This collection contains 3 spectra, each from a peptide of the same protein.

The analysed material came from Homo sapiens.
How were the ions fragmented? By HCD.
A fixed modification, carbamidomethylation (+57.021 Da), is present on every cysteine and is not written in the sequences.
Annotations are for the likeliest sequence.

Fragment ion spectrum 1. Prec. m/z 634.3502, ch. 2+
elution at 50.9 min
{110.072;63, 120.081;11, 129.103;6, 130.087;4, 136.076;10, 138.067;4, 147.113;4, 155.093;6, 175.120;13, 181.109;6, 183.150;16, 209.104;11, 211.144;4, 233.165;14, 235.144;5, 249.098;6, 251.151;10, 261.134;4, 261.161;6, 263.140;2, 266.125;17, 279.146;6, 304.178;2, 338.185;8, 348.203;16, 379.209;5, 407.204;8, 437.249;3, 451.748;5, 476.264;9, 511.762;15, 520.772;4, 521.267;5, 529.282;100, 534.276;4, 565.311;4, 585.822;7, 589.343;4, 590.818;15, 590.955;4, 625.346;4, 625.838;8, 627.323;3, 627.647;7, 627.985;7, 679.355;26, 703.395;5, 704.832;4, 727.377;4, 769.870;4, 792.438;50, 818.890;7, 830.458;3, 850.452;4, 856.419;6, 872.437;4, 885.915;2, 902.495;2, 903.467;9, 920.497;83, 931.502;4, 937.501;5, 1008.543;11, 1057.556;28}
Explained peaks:
110.072,H immonium
136.076,Y immonium
175.120,y(1)+
183.150,a(2)+
211.144,b(2)+
235.144,int(VY-CO)
251.151,int(LH)
263.140,int(VY)
266.125,int(HQ)
338.185,y(2)+
348.203,b(3)+
379.209,int(LHQ)
437.249,y(3)+
476.264,b(4)+
520.772,y(8)-NH3++
529.282,y(8)++
565.311,y(4)+
585.822,y(9)++
589.343,b(5)+
625.346,p-H2O++
625.838,p-NH3++
679.355,y(5)+
703.395,b(6)+
792.438,y(6)+
903.467,y(7)-NH3+
920.497,y(7)+
1057.556,y(8)+
Assignment: PLHQINQVYR
Estimated confidence: 0.99

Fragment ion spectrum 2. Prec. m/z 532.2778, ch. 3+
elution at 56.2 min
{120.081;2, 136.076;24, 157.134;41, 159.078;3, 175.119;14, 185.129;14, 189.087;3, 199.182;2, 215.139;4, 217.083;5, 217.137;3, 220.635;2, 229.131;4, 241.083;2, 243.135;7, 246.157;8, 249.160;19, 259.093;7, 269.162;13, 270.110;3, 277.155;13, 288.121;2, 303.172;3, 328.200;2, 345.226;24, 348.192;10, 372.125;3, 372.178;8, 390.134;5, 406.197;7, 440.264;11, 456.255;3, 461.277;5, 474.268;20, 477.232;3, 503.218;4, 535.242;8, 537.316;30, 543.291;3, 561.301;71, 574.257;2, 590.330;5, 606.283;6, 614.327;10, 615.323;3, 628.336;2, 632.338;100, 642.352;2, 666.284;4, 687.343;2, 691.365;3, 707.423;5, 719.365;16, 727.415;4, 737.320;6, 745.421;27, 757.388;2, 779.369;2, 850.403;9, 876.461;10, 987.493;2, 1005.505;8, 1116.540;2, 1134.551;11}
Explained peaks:
136.076,Y immonium
157.134,a(2)+
159.078,int(AS)
175.119,y(1)+
185.129,b(2)+
189.087,int(SE-CO)
215.139,int(LE-CO)
217.083,int(SE)
229.131,y(2)-NH3+
241.083,int(EE-H2O)
243.135,int(LE)
246.157,y(2)+
249.160,int(IY-CO)
259.093,int(EE)
270.110,int(ASE-H2O)
277.155,int(IY)
288.121,int(ASE)
328.200,y(3)-NH3+
345.226,y(3)+
348.192,b(3)+
372.125,int(EEM-H2O)
372.178,int(LEE)
390.134,int(EEM)
406.197,int(YLE)
456.255,y(4)-H2O+
461.277,b(4)+
474.268,y(4)+
503.218,int(LEEM)
535.242,int(YLEE)
543.291,y(5)-H2O+
561.301,y(5)+
614.327,y(6)-H2O+
632.338,y(6)+
691.365,a(6)+
719.365,b(6)+
727.415,y(7)-H2O+
745.421,y(7)+
850.403,b(7)+
876.461,y(8)+
987.493,y(9)-H2O+
1005.505,y(9)+
1116.540,y(10)-H2O+
1134.551,y(10)+
Assignment: AIYLEEMIASEVAR
Estimated confidence: 0.99

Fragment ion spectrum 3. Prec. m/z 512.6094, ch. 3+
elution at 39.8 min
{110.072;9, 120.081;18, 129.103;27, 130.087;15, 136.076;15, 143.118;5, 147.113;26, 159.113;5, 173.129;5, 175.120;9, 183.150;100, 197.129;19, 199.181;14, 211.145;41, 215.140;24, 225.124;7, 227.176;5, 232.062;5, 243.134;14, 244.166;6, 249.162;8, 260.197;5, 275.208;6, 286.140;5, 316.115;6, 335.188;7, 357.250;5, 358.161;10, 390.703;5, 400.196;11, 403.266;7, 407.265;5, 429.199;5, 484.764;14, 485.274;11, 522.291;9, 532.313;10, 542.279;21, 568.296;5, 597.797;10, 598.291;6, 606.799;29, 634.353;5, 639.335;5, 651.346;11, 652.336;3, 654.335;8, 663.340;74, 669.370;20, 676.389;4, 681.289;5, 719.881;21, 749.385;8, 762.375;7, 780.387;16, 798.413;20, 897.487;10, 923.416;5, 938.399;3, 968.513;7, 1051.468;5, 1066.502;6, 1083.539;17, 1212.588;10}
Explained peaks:
110.072,H immonium
129.103,y(1)-H2O+
130.087,y(1)-NH3+
147.113,y(1)+
183.150,a(2)+
199.181,int(II-CO)
211.145,b(2)+
215.140,int(IE-CO)
225.124,int(IE-H2O)
227.176,int(II)
243.134,int(IE)
275.208,y(2)+
286.140,int(DAV)
316.115,int(EDA)
335.188,y(5)++
358.161,int(IED)
390.703,y(6)-H2O++
403.266,y(3)+
429.199,int(IEDA)
484.764,y(8)++
532.313,y(4)+
542.279,y(9)++
568.296,b(5)+
597.797,y(10)-H2O++
598.291,y(10)-NH3++
606.799,y(10)++
639.335,b(6)+
652.336,y(5)-NH3+
654.335,y(11)-H2O++
663.340,y(11)++
669.370,y(5)+
719.881,y(12)++
798.413,y(6)+
897.487,y(7)+
968.513,y(8)+
1083.539,y(9)+
1212.588,y(10)+
Assignment: PIIEDAVEHEQKK
Estimated confidence: 0.99

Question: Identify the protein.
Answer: Upstream-binding protein 1 (UBP1, Q9NZI7).

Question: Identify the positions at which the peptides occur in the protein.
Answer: PIIEDAVEHEQKK (278-290), AIYLEEMIASEVAR (467-480), PLHQINQVYR (489-498).

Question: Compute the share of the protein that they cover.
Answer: The covered part amounts to 37 of 540 residues (7%).